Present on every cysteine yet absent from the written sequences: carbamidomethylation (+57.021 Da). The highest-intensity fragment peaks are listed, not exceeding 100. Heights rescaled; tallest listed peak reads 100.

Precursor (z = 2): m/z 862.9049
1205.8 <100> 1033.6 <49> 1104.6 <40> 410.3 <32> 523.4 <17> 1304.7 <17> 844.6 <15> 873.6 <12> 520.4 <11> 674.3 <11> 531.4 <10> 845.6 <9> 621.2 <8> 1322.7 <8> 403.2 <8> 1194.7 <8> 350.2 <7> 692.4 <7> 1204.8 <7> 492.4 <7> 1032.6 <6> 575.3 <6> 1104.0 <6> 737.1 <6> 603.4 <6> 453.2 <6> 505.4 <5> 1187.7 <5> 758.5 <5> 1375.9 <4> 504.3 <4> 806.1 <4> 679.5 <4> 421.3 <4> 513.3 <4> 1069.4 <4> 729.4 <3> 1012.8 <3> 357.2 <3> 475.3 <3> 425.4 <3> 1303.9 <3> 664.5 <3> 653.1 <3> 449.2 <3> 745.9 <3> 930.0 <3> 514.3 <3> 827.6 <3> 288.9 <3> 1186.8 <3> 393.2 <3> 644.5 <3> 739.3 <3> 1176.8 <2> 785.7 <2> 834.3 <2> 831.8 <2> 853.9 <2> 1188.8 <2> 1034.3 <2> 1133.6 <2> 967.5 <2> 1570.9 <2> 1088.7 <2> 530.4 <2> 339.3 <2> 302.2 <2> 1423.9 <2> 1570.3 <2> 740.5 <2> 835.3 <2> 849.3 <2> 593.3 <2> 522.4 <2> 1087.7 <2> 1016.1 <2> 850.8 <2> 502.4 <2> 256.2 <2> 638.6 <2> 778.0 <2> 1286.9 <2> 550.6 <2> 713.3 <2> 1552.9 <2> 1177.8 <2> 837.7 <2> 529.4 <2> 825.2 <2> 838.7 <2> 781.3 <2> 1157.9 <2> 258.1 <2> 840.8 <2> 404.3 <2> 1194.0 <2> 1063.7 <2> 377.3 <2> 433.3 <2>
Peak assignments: 302.2 = y2, 350.2 = b3, 393.2 = a4, 421.3 = b4, 492.4 = a5, 502.4 = b5-18, 513.3 = y4-18, 520.4 = b5, 531.4 = y4, 621.2 = b6, 644.5 = y5, 674.3 = b7-18, 692.4 = b7, 758.5 = y6, 873.6 = y7, 967.5 = b9, 1033.6 = y8, 1104.6 = y9, 1187.7 = y10-18, 1188.8 = y10-18+i, 1194.7 = b11, 1205.8 = y10, 1304.7 = y11, 1322.7 = b12, 1570.9 = b14
Interpretation: YADAVTACDNIQTFK(+8)
Conf.: 99%
PTMs: a heavy SILAC label on K15; Calculated monoisotopic mass: 1723.7967 Da; Intensity explained: 54%; Bond coverage: 12 of 14; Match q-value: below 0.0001; Observed mass: 1723.795 Da; Stretches of unproven order: Y1-D3

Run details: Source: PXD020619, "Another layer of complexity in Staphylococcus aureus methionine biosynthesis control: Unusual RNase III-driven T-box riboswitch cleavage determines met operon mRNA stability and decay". The sample is from Staphylococcus aureus subsp. aureus str. Newman. Digestion protease: trypsin. Note that fragmentation was by CID. Expect fragment mass errors of up to 0.5 m/z.